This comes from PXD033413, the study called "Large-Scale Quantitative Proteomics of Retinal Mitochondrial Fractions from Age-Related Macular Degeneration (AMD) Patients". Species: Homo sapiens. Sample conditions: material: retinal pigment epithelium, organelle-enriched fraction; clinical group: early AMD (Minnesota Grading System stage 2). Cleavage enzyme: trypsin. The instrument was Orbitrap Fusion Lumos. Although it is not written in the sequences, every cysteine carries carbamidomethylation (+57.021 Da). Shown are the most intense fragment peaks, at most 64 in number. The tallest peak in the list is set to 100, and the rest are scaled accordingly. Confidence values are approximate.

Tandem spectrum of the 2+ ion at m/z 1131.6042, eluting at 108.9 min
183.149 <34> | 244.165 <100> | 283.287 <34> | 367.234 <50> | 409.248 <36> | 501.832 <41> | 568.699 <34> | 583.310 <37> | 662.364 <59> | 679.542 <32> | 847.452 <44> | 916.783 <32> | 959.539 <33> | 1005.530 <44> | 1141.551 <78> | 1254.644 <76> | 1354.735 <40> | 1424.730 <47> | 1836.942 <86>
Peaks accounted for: [(244.165, "y2"), (409.248, "b4-NH3"), (583.310, "int(PSDIAV)"), (847.452, "y9"), (1141.551, "y11"), (1254.644, "y12"), (1424.730, "y14"), (1836.942, "y18")]
Potential peptides:
#1 SKPLPSDIAVIMYTSGSTGLPK (confidence 90%)
Elemental formula: C101H168N24O32S | Calculated mass: 2261.1977 Da | Error: -1.7 ppm | Explained intensity: 54% | Cleavages seen: 6 of 21 | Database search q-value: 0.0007 | Protein: Fatty acid CoA ligase Acsl3 (ACSL3, O95573) | Location: 274-295 | Precursor neutral mass: 2261.194 Da | Order taken from the database: S1-L4, P5-I8, A9-V10, M12-Y13, T14-L20, P21-K22